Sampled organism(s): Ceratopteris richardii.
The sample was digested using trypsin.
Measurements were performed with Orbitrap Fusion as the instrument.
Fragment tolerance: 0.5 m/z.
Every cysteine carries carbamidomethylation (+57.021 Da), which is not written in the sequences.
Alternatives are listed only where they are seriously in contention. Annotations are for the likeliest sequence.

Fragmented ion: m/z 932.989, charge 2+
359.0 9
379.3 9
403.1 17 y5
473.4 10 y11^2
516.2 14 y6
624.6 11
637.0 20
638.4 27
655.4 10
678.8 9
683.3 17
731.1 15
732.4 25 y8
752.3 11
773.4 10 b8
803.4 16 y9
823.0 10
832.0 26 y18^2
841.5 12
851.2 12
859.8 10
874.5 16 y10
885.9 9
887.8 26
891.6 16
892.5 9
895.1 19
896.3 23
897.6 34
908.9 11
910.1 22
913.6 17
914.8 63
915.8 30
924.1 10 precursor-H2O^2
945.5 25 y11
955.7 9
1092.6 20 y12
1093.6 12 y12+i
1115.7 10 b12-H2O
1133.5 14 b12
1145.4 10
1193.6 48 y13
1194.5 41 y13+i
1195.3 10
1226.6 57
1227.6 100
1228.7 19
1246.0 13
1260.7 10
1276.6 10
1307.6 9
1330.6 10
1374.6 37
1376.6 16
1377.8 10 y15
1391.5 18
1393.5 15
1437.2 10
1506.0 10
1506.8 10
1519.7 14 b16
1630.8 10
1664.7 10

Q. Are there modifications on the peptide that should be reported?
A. Yes: oxidation on M9.

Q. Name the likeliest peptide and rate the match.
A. TTLTAALTM(+15.99)AAASEIGGAAK (near certain)

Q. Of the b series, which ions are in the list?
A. b8, b12 and b16.

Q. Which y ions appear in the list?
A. y5, y6, y8, y9, y10, y11, y12, y13, y15 and y18.

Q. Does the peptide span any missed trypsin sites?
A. It has none.

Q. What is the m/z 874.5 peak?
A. m/z 874.5: y10, the last 10 residues (AASEIGGAAK), charge 1+.